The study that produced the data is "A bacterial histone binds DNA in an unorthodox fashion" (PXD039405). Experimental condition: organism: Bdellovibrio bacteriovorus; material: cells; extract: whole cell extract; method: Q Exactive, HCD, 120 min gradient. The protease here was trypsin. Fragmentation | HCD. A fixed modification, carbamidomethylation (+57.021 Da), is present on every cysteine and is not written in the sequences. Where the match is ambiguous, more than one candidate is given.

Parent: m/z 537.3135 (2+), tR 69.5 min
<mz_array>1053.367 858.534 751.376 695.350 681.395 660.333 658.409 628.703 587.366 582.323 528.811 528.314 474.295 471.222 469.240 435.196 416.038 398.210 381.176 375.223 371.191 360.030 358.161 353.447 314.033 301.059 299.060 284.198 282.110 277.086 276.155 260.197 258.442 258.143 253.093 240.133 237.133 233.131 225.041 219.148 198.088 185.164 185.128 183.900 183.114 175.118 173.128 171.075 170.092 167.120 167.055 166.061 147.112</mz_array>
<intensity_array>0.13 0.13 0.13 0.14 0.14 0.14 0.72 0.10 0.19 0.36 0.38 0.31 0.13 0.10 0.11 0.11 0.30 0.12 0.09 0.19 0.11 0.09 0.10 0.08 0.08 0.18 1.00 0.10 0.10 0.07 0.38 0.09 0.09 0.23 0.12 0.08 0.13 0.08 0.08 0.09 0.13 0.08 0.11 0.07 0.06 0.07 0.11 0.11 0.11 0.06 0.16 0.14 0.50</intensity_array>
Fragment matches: 147.112 y(1)+, 276.155 y(2)+, 375.223 y(3)+, 474.295 y(4)+, 587.366 y(5)+, 658.409 y(6)+, 858.534 y(8)+, 258.143 y(2)-H2O+, 198.088 b(2)-H2O+, 398.210 b(4)-H2O+, 469.240 b(5)-H2O+, 582.323 b(6)-H2O+, 681.395 b(7)-H2O+, 528.314 precursor-H2O++, 185.128 internal-AL, 284.198 internal-VAL, 528.811 precursor-H2O++ 13C
Putative peptide: QSTVALVVEK
Match confidence: 0.99
Next best: none
Chemical formula: C47H84N12O16 | Theoretical neutral mass: 1072.6128 Da | Bonds covered: 7 of 9 | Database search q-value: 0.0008 | Protein: ATP synthase subunit alpha (atpA, Q6MGM5) | Species: Bdellovibrio bacteriovorus | Precursor neutral mass: 1072.612 Da | Residues the ladder does not order: Q1-S2, T3-V4